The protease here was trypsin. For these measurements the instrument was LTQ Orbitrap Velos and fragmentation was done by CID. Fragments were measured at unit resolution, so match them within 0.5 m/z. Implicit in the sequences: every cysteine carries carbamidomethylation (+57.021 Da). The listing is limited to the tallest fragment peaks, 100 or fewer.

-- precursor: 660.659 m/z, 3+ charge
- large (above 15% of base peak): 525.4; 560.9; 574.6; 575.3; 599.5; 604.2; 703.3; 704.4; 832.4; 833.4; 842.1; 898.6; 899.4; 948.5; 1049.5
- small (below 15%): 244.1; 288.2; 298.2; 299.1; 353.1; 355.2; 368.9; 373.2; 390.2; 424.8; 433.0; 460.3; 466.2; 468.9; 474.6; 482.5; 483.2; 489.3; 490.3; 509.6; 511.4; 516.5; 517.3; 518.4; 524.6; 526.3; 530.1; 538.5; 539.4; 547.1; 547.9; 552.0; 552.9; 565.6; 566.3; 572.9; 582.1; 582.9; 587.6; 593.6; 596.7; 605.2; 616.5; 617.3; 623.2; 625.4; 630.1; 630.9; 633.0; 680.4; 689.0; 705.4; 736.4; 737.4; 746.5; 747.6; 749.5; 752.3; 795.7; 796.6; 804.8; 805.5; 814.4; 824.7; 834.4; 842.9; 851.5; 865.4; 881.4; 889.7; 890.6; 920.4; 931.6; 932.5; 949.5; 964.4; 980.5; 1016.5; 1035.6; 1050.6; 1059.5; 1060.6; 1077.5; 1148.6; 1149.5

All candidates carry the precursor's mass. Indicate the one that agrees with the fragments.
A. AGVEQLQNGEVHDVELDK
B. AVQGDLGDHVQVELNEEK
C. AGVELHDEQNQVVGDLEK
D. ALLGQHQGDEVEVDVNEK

D, sequence ALLGQHQGDEVEVDVNEK. Matched b and y ions per candidate: 1 for A, 2 for B, 7 for C and 26 for D.

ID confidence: 99%
Annotated peaks: 298.2 is b3, 355.2 is b4, 373.2 is y3-NH3, 390.2 is y3, 483.2 is b5, 489.3 is y4, 490.3 is y4 13C, 525.4 is b10++, 574.6 is b11++, 599.5 is y16+++, 604.2 is y5, 605.2 is y5 13C, 689.0 is b13++, 703.3 is y6, 704.4 is y6 13C, 749.5 is y13++, 814.4 is y7-H2O, 832.4 is y7, 833.4 is y7 13C, 842.1 is y15++, 889.7 is y16-H2O++, 898.6 is y16++, 920.4 is b9, 931.6 is y8, 932.5 is y8 13C, 1049.5 is b10, 1050.6 is b10 13C, 1148.6 is b11, 1149.5 is b11 13C